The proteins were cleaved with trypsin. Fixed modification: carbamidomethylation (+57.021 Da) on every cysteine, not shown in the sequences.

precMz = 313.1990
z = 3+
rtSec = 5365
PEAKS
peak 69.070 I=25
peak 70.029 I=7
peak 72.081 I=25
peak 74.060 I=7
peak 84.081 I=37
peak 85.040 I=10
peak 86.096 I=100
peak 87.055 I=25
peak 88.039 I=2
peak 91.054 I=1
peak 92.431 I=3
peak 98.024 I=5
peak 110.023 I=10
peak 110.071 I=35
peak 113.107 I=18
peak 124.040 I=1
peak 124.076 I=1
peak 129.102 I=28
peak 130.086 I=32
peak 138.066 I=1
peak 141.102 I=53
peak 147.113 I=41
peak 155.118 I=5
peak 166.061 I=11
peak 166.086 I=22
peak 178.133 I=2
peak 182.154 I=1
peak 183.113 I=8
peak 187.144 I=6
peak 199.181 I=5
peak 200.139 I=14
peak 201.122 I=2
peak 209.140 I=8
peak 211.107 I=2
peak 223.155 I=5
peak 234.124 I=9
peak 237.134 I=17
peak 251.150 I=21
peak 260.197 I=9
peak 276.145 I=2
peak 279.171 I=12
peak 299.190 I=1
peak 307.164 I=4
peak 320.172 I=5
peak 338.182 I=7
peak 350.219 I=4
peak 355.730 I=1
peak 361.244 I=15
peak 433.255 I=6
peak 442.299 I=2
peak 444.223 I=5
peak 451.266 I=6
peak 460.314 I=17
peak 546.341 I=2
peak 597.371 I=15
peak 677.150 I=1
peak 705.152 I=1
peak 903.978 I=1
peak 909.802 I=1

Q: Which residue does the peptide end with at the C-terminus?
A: That is lysine (K).

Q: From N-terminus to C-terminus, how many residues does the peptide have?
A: It contains 8 residues.

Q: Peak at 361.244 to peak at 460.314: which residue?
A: Subtraction gives 99.070, which matches the residue mass of valine (V) (99.068).

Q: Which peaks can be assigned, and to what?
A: y1 at 147.11, y1^2 at 74.06, y2 at 260.20, y3 at 361.24, y4 at 460.31, y5 at 597.37, y5^2 at 299.19, y6^2 at 355.73, y1-18 at 129.10, y1-17 at 130.09, y4-18 at 442.30, b2-17 at 211.11, a1 at 87.06, a2 at 200.14, int VT-18 at 183.11, int VT at 201.12, int HV-28 at 209.14, int IH-28 at 223.16, int HV at 237.13, int IH at 251.15, int HVT-18 at 320.17, int HVT at 338.18, int IHV at 350.22, int IHVT at 451.27, imm V at 72.08, imm K-17 at 84.08, imm L/I at 86.10, imm H at 110.07

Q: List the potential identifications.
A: NLIHVTIK 0.99

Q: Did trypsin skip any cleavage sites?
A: None.

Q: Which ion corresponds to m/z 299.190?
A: m/z 299.190, ion y5^2, the last 5 residues (HVTIK), charge 2+.

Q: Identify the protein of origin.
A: Small ribosomal subunit protein uS5 (rpsE, P66572, Helicobacter pylori), residues 68 to 75.

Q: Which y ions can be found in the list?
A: y1, y2, y3, y4, y5 and y6.